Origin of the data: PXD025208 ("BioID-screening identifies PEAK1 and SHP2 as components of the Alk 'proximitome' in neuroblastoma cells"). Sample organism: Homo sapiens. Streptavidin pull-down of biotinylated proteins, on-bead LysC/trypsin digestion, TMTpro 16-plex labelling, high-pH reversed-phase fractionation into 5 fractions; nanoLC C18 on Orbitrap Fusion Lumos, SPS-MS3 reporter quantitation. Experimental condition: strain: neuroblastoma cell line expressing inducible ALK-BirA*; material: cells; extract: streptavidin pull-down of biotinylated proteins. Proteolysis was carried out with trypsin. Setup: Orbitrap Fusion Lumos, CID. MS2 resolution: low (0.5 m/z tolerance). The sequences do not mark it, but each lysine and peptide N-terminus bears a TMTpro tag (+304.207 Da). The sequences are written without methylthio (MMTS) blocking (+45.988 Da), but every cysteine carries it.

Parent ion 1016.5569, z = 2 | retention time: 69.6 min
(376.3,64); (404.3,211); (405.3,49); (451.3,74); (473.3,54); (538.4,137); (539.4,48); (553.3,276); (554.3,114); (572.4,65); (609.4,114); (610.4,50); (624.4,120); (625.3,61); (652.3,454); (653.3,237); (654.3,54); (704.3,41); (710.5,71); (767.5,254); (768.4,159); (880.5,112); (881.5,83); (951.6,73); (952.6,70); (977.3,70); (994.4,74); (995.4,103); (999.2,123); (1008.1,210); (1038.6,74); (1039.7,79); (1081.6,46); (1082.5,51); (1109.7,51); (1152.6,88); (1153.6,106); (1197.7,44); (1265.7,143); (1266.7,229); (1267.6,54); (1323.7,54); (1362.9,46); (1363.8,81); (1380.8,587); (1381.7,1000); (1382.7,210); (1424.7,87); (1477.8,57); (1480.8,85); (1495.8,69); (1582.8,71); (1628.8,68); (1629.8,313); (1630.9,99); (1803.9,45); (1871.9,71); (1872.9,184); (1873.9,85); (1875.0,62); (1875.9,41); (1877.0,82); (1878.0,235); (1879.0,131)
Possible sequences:
- VCVPSSASALGTASK	99%
Theoretical neutral mass: 2031.0990 Da
Intensity explained: 50%
Protein match: E3 ubiquitin-protein ligase CBL (CBL, P22681)
Organism: Homo sapiens
Precursor neutral mass: 2031.099 Da
Annotated peaks: a1 = 376.3, b1 = 404.3, b1+i = 405.3, y1 = 451.3, y2 = 538.4, y2+i = 539.4, b2 = 553.3, b2+i = 554.3, y3 = 609.4, y3+i = 610.4, a3 = 624.4, b3 = 652.3, b3+i = 653.3, y4 = 710.5, y5 = 767.5, y5+i = 768.4, y6 = 880.5, y7 = 951.6, b7 = 994.4, y8 = 1038.6, b8 = 1081.6, y9 = 1109.7, b9 = 1152.6, b10 = 1265.7, y11-NH3 = 1266.7, y11-NH3+i = 1267.6, y12-H2O = 1362.9, y12-NH3 = 1363.8, y12 = 1380.8, b13-NH3 = 1477.8, y14 = 1628.8